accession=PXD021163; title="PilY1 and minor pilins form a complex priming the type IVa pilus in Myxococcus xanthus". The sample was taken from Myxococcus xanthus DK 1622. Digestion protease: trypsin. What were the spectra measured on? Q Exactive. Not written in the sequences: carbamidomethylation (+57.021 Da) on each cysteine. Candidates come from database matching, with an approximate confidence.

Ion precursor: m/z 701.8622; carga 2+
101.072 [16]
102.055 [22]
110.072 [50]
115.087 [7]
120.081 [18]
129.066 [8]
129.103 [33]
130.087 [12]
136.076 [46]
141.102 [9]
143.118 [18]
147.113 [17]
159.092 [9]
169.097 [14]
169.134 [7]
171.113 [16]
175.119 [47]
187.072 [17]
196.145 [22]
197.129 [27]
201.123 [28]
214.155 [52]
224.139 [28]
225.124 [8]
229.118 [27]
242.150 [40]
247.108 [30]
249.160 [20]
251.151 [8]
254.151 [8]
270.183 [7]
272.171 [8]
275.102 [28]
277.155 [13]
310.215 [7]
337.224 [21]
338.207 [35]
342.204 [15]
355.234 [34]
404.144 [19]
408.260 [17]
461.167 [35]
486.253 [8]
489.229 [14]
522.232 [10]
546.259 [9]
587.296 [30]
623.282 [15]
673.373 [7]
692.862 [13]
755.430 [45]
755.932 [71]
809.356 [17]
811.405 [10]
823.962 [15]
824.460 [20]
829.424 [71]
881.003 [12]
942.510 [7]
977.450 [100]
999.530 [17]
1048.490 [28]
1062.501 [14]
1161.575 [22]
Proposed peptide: QLLAPAWTCSGAK
Match confidence: 99%
Close rivals: none close
Elemental formula: C62H99N17O18S; Monoisotopic mass: 1401.7075 Da; Mass error: +1.7 ppm; Share of listed intensity explained: 39%; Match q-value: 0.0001; Taxon: Myxococcus xanthus; Measured neutral mass: 1401.710 Da; Order not fixed by the main ion series: Q1-L2, P5-A6, C9-A12
Explained peaks:
977.45,y9
214.16,a2
242.15,b2
338.21,b3-NH3
355.23,b3
129.10,y1-H2O
224.14,b2-H2O
201.12,y2-NH3
1048.49,y10
1161.58,y11
337.22,b3-H2O
408.26,b4-H2O
147.11,y1
809.36,y7
101.07,a1
623.28,y6
489.23,y9^2
692.86,p-H2O^2
130.09,y1-NH3
522.23,y5
159.09,W immonium
225.12,b2-NH3